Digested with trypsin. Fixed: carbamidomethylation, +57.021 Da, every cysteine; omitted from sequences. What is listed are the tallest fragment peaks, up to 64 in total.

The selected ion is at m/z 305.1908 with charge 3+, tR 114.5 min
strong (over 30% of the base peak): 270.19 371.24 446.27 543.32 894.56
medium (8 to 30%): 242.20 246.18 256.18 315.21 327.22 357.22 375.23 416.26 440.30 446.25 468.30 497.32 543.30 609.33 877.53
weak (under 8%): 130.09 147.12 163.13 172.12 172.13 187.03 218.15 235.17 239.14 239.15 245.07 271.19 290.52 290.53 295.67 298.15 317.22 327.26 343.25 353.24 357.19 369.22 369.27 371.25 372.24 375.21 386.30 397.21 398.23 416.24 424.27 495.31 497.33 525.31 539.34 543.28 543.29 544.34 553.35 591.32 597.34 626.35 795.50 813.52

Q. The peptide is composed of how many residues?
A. It has 8 residues.

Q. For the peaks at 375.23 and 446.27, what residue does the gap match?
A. The step is 71.04; alanine (A) has residue mass 71.04 and matches it.

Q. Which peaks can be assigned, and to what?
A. 147.12 [y1], 246.18 [y2], 375.23 [y3], 446.27 [y4], 543.30 [y5], 270.19 [b2], 371.24 [b3], 468.30 [b4], 539.34 [b5], 130.09 [y1-NH3], 357.22 [y3-H2O], 525.31 [y5-H2O], 626.35 [y6-H2O], 353.24 [b3-H2O], 242.20 [a2], 343.25 [a3], 440.30 [a4], 298.15 [internal PAE], 397.21 [internal PAEV]

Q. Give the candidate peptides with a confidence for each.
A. RLTPAEVK
Probability: 99%

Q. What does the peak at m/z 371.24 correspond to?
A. The peak at m/z 371.24 comes from b3, that is, the first 3 residues (RLT), charge 1+.

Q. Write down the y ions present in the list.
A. y1, y2, y3, y4 and y5.

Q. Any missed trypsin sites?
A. 1, C-terminal to R1.

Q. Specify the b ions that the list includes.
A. b2, b3, b4 and b5.